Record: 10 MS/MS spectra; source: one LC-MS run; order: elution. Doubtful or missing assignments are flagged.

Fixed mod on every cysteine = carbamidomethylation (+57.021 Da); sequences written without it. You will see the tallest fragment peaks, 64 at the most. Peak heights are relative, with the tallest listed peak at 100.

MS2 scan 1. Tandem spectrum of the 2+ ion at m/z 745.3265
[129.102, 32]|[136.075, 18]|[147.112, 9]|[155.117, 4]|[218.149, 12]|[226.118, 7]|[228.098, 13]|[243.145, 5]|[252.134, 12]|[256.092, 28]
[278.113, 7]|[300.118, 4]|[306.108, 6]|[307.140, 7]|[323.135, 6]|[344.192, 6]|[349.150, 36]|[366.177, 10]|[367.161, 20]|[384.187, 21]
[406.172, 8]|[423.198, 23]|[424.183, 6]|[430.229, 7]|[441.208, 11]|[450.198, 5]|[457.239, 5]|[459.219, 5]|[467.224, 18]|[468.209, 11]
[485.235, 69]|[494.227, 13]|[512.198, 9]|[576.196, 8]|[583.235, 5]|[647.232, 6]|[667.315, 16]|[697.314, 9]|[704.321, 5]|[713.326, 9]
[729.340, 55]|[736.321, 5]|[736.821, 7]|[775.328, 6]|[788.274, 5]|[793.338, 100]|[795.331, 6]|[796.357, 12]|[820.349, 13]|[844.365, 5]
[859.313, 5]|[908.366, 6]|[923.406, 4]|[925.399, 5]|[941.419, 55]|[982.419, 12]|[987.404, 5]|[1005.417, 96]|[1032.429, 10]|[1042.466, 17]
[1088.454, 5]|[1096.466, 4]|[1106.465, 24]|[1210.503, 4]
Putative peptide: [Delta:H(2)C(2)]-DNKTPDPSDM[Oxidation]EAK
Match confidence: 90%
Mods: an acetaldehyde adduct on the N-terminus and oxidation on M10 | Share of listed intensity explained: 73%
Fragment ions: 147.112 y1 | 218.149 y2 | 494.227 y4 | 793.338 y7 | 908.366 y8 | 1005.417 y9 | 1106.465 y10 | 256.092 b2 | 384.187 b3 | 485.235 b4 | 697.314 b6 | 129.102 y1-H2O | 430.229 y4-CH4SO | 729.340 y7-CH4SO | 775.328 y7-H2O | 844.365 y8-CH4SO | 941.419 y9-CH4SO | 987.404 y9-H2O | 1042.466 y10-CH4SO | 1088.454 y10-H2O | 366.177 b3-H2O | 367.161 b3-NH3 | 467.224 b4-H2O | 468.209 b4-NH3 | 228.098 a2 | 457.239 a4 | 713.326 p-CH4SO^2 | 736.321 p-H2O^2 | 243.145 internal NK | 300.118 internal DPS | 344.192 internal NKT | 512.198 internal PDPSD | 576.196 internal PSDM[Oxidation]E | 647.232 internal PSDM[Oxidation]EA | 736.821 p-H2O^2 isotope

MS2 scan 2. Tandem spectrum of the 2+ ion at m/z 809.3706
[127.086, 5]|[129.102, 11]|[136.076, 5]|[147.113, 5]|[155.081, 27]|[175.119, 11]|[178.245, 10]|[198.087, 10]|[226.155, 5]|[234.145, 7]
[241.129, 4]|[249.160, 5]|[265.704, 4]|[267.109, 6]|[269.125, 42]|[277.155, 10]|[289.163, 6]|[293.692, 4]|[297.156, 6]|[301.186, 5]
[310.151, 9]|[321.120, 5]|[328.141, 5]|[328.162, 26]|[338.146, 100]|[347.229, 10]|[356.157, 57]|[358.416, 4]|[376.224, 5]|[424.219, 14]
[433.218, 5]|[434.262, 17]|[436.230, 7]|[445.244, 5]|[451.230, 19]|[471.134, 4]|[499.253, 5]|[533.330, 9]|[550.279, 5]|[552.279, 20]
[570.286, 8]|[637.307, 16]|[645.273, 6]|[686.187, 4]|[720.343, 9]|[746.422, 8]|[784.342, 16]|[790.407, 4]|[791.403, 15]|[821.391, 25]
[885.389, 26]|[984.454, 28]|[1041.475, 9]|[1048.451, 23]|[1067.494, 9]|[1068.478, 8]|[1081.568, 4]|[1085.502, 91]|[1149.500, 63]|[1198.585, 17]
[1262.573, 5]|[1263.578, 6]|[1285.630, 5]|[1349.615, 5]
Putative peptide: [Delta:H(2)C(2)]-AGNSITYTM[Oxidation]SNFNR
Match confidence: 90%
Mods: an acetaldehyde adduct on the N-terminus and oxidation on M9 | Share of listed intensity explained: 72%
Fragment ions: 175.119 y1 | 289.163 y2 | 436.230 y3 | 550.279 y4 | 637.307 y5 | 784.342 y6 | 885.389 y7 | 1048.451 y8 | 1149.500 y9 | 1262.573 y10 | 1349.615 y11 | 155.081 b2 | 269.125 b3 | 356.157 b4 | 570.286 b6 | 720.343 y6-CH4SO | 821.391 y7-CH4SO | 984.454 y8-CH4SO | 1085.502 y9-CH4SO | 1198.585 y10-CH4SO | 338.146 b4-H2O | 451.230 b5-H2O | 552.279 b6-H2O | 127.086 a2 | 241.129 a3 | 328.162 a4 | 136.076 imm Y | 1263.578 y10 isotope

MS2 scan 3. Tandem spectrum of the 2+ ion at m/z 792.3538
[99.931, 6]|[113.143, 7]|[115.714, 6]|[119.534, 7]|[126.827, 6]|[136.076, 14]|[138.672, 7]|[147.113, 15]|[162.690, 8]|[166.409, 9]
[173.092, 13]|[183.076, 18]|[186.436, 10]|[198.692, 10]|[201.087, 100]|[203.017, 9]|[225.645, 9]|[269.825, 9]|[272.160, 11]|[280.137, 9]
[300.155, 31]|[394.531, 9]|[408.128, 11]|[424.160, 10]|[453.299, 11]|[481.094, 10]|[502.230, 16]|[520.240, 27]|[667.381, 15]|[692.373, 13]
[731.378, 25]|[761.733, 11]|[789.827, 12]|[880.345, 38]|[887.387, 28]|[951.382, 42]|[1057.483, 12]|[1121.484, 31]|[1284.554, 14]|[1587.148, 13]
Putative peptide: SP[Oxidation]VYGIAGNDGM[Oxidation]NEK
Match confidence: 75%
Fragment ions: 147.113 y1 | 880.345 y8 | 951.382 y9 | 1121.484 y11 | 1284.554 y12 | 201.087 b2 | 300.155 b3 | 520.240 b5 | 887.387 y9-CH4SO | 1057.483 y11-CH4SO | 183.076 b2-H2O | 502.230 b5-H2O | 173.092 a2 | 272.160 a3 | 136.076 imm Y

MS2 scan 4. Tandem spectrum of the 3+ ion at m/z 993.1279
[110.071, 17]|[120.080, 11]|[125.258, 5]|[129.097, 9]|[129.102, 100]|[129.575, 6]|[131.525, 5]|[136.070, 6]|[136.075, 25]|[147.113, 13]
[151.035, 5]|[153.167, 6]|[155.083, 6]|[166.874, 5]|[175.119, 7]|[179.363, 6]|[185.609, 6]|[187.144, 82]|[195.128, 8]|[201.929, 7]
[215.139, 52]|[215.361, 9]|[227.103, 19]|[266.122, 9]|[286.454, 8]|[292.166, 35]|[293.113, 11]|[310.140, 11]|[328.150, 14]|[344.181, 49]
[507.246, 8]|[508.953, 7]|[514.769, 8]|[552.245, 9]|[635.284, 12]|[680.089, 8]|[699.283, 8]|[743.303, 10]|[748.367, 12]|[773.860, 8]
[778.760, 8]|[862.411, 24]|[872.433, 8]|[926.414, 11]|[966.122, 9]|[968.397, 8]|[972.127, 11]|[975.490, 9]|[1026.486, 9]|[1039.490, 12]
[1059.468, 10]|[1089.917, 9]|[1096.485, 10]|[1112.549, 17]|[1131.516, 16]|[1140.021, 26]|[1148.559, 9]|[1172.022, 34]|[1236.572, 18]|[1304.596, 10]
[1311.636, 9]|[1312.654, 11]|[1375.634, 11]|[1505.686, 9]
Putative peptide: TIEYKPETSFNYEAGAHLNLM[Oxidation]GGQM[Dioxidation]K
Match confidence: 40%
Fragment ions: 147.113 y1 | 310.140 y2 | 552.245 y5 | 699.283 y6 | 926.414 y8 | 1039.490 y9 | 1304.596 y12 | 1375.634 y13 | 1172.022 y21^2 | 215.139 b2 | 344.181 b3 | 507.246 b4 | 1026.486 b18^2 | 129.102 y1-H2O | 293.113 y2-NH3 | 635.284 y6-CH4SO | 748.367 y7-CH4SO | 862.411 y8-CH4SO | 975.490 y9-CH4SO | 1112.549 y10-CH4SO | 1140.021 y21-CH4SO^2 | 187.144 a2 | 227.103 internal PE | 292.166 internal YK | 328.150 internal PET | 110.071 imm H | 120.080 imm F | 136.075 imm Y

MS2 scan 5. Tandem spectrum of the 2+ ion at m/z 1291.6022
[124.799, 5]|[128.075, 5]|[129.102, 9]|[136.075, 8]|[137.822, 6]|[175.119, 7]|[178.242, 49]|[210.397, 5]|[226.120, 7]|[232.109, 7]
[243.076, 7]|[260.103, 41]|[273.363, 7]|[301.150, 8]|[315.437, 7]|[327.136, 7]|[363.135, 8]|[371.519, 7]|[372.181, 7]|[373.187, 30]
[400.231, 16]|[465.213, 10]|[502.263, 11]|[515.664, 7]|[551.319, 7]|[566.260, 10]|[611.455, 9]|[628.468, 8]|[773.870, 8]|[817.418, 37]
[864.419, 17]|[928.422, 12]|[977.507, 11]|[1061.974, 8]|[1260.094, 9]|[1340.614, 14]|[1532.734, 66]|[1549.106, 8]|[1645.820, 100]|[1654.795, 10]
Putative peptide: GW[Oxidation]LVQDDKEQYYIYAQTM[Oxidation]NGK
Match confidence: 40%
Fragment ions: 465.213 y4 | 566.260 y5 | 928.422 y8 | 260.103 b2 | 373.187 b3 | 129.102 y1-H2O | 301.150 y3-NH3 | 502.263 y5-CH4SO | 864.419 y8-CH4SO | 977.507 y9-CH4SO | 232.109 a2 | 363.135 internal TM[Oxidation]N | 136.075 imm Y

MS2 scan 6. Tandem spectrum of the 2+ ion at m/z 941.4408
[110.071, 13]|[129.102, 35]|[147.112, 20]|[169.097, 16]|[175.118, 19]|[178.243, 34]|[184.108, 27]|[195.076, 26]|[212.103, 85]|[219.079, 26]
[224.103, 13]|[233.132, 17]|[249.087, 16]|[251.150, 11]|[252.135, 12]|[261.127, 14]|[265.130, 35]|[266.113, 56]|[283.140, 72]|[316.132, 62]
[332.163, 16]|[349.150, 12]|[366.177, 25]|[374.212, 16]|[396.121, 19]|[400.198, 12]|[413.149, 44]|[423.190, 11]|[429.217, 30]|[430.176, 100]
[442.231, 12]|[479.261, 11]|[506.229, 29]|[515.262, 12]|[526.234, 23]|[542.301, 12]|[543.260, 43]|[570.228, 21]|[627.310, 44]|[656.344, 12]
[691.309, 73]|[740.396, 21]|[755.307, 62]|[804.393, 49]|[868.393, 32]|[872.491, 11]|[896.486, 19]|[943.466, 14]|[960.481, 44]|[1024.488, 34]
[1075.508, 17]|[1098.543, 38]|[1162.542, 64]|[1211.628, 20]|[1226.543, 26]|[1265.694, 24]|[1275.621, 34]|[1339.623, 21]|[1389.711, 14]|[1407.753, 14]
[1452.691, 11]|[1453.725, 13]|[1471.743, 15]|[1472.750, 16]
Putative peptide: NPAM[Oxidation]ILSDGVIGQMM[Dioxidation]EK
Match confidence: 50%
Competing matches: NPAM[Oxidation]ILSDGVIGQM[Dioxidation]MEK (40%)
Fragment ions for the first candidate: 147.112 y1 | 570.228 y4 | 755.307 y6 | 868.393 y7 | 1024.488 y9 | 1226.543 y11 | 1339.623 y12 | 212.103 b2 | 283.140 b3 | 430.176 b4 | 543.260 b5 | 656.344 b6 | 129.102 y1-H2O | 195.076 b2-NH3 | 265.130 b3-H2O | 266.113 b3-NH3 | 366.177 b4-CH4SO | 413.149 b4-NH3 | 479.261 b5-CH4SO | 526.234 b5-NH3 | 184.108 a2 | 515.262 a5 | 169.097 internal PA | 219.079 internal AM[Oxidation] | 233.132 internal M[Oxidation]I-CO | 261.127 internal M[Oxidation]I | 316.132 internal PAM[Oxidation] | 332.163 internal AM[Oxidation]I | 374.212 internal M[Oxidation]IL | 429.217 internal PAM[Oxidation]I | 542.301 internal PAM[Oxidation]IL

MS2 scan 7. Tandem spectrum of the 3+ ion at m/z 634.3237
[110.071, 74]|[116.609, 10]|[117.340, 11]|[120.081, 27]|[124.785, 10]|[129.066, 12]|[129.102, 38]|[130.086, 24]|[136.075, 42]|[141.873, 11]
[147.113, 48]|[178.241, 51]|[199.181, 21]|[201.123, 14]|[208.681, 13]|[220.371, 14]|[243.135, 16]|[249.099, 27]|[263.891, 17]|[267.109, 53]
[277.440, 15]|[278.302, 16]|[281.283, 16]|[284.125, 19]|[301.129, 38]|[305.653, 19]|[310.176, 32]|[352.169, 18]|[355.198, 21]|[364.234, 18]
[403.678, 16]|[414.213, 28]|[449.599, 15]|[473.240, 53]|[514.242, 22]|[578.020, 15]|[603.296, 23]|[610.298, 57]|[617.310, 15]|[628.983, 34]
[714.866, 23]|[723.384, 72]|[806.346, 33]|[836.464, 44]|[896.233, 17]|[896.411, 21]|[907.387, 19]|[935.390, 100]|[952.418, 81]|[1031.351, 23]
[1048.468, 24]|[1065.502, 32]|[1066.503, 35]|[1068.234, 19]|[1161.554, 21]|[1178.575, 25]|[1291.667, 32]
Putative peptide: unknown

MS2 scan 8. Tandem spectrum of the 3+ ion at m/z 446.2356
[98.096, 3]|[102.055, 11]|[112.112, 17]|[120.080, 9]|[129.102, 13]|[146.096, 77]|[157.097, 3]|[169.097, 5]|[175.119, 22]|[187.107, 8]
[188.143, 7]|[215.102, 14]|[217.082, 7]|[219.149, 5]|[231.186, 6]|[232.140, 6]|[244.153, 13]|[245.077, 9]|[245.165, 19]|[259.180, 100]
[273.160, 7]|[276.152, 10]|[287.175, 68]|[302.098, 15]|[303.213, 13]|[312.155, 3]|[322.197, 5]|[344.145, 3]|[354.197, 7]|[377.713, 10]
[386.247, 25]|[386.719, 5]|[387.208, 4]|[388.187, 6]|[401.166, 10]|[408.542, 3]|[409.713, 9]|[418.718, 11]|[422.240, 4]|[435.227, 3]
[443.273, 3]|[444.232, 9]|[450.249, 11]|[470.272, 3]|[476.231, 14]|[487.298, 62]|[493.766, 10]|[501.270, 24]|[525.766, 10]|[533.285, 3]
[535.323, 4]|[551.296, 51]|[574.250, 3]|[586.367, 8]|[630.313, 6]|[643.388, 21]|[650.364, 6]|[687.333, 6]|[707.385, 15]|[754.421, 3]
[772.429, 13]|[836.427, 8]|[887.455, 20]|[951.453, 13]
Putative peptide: [Delta:H(2)C(2)]-IFVDEGVTM[Oxidation]KR
Match confidence: 90%
Mods: an acetaldehyde adduct on the N-terminus and oxidation on M9 | Share of listed intensity explained: 80% | Organism: Prevotella intermedia
Fragment ions: 175.119 y1 | 303.213 y2 | 450.249 y3 | 551.296 y4 | 276.152 y4^2 | 650.364 y5 | 707.385 y6 | 354.197 y6^2 | 836.427 y7 | 418.718 y7^2 | 951.453 y8 | 476.231 y8^2 | 525.766 y9^2 | 287.175 b2 | 386.247 b3 | 501.270 b4 | 630.313 b5 | 687.333 b6 | 887.455 b8 | 487.298 y4-CH4SO | 533.285 y4-H2O | 244.153 y4-CH4SO^2 | 586.367 y5-CH4SO | 643.388 y6-CH4SO | 322.197 y6-CH4SO^2 | 772.429 y7-CH4SO | 386.719 y7-CH4SO^2 | 409.713 y7-H2O^2 | 444.232 y8-CH4SO^2 | 493.766 y9-CH4SO^2 | 112.112 a1 | 259.180 a2 | 129.102 internal GV-CO | 157.097 internal GV | 187.107 internal VD-CO | 215.102 internal VD | 217.082 internal DE-CO | 245.077 internal DE | 302.098 internal DEG | 344.145 internal VDE | 401.166 internal VDEG | 102.055 imm E | 120.080 imm F

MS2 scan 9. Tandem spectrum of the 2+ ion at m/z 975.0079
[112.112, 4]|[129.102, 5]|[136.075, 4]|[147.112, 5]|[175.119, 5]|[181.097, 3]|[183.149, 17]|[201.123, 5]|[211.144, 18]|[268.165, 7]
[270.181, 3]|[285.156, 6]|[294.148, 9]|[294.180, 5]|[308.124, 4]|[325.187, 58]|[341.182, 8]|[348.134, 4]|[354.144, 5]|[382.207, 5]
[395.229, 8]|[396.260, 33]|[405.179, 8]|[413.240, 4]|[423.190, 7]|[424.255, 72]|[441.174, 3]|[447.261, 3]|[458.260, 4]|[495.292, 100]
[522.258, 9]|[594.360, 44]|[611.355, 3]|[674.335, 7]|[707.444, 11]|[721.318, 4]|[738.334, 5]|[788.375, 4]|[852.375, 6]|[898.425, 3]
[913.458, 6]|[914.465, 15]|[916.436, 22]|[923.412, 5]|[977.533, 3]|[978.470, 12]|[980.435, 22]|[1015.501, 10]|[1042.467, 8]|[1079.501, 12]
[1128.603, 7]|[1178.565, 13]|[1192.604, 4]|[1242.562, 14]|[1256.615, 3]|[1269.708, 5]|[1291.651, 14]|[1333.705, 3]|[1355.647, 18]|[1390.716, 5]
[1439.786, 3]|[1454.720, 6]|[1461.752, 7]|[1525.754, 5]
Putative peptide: [Delta:H(2)C(2)]-LAGGVAVLYVGANSEVEM[Oxidation]K
Match confidence: 90%
Mods: an acetaldehyde adduct on the N-terminus and oxidation on M18 | Share of listed intensity explained: 82%
Fragment ions: 147.112 y1 | 294.148 y2 | 423.190 y3 | 522.258 y4 | 738.334 y6 | 852.375 y7 | 923.412 y8 | 980.435 y9 | 1079.501 y10 | 1242.562 y11 | 1355.647 y12 | 1454.720 y13 | 1525.754 y14 | 211.144 b2 | 268.165 b3 | 325.187 b4 | 424.255 b5 | 495.292 b6 | 594.360 b7 | 707.444 b8 | 129.102 y1-H2O | 405.179 y3-H2O | 458.260 y4-CH4SO | 674.335 y6-CH4SO | 788.375 y7-CH4SO | 916.436 y9-CH4SO | 1015.501 y10-CH4SO | 1178.565 y11-CH4SO | 1291.651 y12-CH4SO | 1390.716 y13-CH4SO | 1461.752 y14-CH4SO | 112.112 a1 | 183.149 a2 | 396.260 a5 | 270.181 internal VAV | 285.156 internal AGGV | 447.261 internal AVLY | 136.075 imm Y

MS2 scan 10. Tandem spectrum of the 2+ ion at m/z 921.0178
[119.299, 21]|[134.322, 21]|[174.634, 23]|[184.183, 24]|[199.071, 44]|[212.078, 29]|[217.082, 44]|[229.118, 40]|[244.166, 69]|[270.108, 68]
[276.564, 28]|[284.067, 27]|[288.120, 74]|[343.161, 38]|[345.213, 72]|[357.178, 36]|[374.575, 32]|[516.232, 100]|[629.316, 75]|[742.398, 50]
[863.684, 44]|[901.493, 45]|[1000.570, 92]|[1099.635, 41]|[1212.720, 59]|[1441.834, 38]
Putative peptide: [Acetyl]-SSAIDILVVDSVAALTPK
Match confidence: 85%
Mods: acetylation on the N-terminus | Share of listed intensity explained: 71% | Organism: Prevotella intermedia
Fragment ions: 244.166 y2 | 345.213 y3 | 901.493 y9 | 1000.570 y10 | 1099.635 y11 | 1212.720 y12 | 217.082 b2 | 288.120 b3 | 516.232 b5 | 629.316 b6 | 742.398 b7 | 199.071 b2-H2O | 270.108 b3-H2O | 229.118 internal ID

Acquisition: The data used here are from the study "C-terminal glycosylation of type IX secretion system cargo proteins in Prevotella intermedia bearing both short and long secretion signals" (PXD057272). Sample source (organism): Prevotella intermedia ATCC 25611 = DSM 20706. Sample conditions: strain: ATCC 25611; medium: brain-heart infusion and tryptic soy broth with hemin, vitamin K and cysteine; time: 24 h growth. The sample was digested using trypsin. Data were collected on Orbitrap Fusion Lumos.